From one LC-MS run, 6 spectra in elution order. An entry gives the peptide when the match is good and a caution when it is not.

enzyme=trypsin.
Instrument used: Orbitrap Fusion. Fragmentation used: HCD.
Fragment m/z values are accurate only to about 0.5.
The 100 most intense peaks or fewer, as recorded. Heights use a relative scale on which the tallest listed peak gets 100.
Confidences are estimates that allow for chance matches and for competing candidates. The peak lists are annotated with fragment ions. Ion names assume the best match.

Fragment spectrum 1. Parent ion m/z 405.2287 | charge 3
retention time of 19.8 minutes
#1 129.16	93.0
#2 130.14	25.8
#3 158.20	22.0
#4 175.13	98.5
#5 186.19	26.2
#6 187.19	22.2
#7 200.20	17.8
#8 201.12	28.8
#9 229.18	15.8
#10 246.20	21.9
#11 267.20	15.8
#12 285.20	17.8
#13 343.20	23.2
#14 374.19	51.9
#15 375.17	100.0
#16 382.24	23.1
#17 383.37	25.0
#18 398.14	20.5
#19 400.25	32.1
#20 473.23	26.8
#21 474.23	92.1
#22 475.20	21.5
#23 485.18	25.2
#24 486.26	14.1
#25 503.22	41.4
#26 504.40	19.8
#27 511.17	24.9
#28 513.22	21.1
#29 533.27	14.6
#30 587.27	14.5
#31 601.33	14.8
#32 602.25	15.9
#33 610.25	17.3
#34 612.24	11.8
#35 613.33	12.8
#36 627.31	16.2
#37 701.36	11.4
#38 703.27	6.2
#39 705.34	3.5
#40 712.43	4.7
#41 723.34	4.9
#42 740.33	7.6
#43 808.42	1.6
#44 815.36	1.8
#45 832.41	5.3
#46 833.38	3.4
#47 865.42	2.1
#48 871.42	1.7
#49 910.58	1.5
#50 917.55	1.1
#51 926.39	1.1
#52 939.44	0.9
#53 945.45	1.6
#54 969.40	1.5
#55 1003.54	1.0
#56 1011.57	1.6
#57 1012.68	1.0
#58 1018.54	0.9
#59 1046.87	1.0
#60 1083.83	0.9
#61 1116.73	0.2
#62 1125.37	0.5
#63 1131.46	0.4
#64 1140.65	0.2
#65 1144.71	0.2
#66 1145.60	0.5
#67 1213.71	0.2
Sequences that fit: no confident match

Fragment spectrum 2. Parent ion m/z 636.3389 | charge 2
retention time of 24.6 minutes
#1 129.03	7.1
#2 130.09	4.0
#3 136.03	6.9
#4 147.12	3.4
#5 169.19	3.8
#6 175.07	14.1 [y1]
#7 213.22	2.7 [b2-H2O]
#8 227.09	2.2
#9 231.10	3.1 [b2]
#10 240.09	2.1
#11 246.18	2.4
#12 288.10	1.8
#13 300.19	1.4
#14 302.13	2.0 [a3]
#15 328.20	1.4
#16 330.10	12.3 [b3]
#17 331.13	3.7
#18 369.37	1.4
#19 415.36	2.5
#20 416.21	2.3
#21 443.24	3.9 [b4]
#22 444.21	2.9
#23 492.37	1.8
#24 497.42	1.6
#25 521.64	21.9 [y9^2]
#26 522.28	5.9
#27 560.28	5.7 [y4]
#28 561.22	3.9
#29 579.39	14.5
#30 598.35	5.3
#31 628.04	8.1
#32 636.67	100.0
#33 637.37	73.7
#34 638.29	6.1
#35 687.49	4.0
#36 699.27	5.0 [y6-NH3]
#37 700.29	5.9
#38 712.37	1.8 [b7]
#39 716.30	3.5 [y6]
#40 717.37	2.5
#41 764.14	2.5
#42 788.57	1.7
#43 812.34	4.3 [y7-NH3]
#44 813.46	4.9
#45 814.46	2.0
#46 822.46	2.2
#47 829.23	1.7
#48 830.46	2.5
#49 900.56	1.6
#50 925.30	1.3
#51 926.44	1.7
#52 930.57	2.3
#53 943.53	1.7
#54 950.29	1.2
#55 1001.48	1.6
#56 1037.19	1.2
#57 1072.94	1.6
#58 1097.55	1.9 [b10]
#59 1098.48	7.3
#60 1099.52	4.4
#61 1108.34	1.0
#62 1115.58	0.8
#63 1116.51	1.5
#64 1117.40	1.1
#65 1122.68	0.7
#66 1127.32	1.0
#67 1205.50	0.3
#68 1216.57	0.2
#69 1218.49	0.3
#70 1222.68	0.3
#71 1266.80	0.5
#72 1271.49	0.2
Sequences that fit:
#1 DDVIIGVNRDR, probability 85%

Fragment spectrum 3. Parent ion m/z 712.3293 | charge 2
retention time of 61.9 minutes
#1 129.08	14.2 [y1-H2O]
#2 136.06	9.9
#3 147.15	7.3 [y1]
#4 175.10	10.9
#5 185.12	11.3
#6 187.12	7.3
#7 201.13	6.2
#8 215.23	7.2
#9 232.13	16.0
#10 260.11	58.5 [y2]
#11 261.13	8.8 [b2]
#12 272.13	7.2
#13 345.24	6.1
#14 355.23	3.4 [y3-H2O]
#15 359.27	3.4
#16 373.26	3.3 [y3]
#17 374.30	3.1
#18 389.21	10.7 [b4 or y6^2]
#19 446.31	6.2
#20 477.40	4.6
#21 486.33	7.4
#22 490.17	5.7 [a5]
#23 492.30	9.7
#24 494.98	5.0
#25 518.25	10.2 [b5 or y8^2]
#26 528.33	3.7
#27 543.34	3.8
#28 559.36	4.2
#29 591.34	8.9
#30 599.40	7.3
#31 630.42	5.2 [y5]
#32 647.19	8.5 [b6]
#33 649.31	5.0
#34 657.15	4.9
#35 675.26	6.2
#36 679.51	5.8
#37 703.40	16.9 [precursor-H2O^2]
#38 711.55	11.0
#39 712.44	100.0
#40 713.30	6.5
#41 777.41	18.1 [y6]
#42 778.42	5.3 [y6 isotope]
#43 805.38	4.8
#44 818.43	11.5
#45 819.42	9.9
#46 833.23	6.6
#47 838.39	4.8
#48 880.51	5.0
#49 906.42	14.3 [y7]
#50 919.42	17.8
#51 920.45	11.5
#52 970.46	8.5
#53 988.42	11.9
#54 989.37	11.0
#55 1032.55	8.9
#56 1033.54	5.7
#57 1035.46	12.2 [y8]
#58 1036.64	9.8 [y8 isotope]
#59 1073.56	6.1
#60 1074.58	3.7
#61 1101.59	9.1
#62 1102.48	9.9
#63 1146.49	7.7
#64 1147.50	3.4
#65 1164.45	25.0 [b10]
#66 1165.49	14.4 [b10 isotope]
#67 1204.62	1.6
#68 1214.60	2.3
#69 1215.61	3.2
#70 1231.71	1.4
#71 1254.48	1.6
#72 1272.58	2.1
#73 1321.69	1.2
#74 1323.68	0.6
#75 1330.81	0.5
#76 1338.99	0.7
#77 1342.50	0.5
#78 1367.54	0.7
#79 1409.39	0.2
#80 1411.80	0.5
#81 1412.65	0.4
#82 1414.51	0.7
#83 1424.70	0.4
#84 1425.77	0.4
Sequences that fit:
#1 MEAGEEM[Oxidation]EQILK, probability 90%

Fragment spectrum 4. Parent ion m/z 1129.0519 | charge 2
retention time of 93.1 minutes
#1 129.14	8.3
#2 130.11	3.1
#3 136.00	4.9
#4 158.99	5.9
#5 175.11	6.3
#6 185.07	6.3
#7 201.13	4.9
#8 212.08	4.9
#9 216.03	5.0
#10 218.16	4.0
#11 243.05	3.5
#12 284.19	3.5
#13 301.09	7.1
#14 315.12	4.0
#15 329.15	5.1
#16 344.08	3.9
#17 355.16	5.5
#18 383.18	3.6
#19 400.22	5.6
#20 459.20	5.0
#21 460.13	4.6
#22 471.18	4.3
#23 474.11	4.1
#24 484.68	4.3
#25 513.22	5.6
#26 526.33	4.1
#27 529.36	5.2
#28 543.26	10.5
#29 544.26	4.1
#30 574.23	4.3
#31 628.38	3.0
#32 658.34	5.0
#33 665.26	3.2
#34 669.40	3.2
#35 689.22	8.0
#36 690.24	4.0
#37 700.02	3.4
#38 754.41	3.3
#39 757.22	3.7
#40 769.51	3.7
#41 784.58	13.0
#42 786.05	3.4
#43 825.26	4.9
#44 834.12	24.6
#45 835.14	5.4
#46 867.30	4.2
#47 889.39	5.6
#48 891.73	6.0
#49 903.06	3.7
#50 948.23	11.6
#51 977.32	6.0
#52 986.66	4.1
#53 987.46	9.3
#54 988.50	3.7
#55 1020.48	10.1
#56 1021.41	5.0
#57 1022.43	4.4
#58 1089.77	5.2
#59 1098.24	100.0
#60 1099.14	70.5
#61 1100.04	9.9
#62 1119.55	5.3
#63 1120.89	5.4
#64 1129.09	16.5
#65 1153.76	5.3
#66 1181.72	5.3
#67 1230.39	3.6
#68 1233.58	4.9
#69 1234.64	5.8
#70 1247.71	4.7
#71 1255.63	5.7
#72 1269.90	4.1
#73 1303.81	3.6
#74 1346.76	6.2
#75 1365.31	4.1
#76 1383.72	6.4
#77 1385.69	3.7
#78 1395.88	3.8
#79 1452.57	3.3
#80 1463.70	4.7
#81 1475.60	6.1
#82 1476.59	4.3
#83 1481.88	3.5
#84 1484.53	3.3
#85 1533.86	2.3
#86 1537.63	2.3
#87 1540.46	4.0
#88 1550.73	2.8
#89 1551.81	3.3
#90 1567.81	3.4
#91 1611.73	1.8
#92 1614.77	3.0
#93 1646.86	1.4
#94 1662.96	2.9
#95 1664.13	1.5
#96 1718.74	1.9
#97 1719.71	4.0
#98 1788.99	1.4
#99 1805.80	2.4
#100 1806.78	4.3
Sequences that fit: unknown

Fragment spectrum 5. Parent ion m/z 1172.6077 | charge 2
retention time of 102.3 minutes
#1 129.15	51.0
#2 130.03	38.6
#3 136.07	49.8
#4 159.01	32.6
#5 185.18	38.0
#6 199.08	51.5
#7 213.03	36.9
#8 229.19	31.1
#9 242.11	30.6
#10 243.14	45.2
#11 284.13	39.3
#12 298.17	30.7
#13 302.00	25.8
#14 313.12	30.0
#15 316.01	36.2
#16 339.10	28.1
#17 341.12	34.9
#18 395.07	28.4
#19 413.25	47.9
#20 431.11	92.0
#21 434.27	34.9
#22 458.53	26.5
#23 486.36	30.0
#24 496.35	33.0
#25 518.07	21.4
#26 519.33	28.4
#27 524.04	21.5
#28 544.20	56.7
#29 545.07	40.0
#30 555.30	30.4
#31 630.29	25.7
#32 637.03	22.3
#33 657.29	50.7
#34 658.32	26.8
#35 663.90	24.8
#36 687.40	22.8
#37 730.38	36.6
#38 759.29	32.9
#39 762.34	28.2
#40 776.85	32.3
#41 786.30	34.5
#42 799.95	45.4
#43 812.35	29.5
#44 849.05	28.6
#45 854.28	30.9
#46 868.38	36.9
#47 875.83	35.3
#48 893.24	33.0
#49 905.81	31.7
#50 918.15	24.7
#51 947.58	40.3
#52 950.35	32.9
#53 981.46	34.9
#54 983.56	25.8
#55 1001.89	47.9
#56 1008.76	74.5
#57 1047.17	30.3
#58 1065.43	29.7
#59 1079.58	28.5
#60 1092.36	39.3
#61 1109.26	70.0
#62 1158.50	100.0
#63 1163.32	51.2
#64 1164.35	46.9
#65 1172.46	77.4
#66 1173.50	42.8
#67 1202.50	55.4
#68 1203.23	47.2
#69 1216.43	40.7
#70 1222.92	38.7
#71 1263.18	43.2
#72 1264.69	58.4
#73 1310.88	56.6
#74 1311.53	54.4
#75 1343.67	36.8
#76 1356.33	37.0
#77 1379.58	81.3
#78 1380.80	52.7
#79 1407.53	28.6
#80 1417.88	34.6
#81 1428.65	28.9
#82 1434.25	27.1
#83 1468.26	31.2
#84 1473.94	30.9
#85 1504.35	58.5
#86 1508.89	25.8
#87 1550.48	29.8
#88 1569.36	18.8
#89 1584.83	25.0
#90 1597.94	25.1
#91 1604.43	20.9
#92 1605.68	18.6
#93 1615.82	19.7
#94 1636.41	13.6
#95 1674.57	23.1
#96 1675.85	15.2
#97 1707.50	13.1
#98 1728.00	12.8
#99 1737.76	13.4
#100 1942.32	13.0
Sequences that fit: no reliable match

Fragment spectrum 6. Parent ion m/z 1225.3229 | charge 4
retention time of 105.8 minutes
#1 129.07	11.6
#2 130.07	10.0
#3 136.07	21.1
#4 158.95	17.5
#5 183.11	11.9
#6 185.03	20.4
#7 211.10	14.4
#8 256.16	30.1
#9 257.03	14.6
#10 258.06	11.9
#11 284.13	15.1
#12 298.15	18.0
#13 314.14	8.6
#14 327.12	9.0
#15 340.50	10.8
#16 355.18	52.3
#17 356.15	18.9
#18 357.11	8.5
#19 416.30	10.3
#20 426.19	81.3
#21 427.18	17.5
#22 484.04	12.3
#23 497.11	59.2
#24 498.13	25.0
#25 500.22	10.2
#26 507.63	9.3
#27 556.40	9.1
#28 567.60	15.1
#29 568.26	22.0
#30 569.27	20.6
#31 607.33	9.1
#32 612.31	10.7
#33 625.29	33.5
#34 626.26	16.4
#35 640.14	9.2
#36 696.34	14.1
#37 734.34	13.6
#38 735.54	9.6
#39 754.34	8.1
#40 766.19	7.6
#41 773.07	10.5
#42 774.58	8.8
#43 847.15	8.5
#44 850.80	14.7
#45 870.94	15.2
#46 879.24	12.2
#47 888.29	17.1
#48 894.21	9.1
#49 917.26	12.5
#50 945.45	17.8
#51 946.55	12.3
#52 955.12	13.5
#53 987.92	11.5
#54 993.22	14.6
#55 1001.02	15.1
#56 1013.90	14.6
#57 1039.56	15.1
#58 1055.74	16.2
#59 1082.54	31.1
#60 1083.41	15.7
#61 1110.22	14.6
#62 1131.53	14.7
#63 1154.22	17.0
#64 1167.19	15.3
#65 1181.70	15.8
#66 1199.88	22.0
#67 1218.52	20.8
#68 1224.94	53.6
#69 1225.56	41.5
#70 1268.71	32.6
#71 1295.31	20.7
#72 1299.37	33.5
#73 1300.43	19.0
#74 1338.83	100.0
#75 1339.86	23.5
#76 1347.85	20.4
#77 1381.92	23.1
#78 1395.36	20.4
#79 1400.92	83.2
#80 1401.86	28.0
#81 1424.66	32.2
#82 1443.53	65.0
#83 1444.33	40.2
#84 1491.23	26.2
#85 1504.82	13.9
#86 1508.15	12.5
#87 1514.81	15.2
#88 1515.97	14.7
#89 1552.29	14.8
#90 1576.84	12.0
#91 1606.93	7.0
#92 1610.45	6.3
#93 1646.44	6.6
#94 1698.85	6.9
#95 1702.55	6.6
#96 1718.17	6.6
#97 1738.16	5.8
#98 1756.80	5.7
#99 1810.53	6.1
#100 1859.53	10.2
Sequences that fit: unknown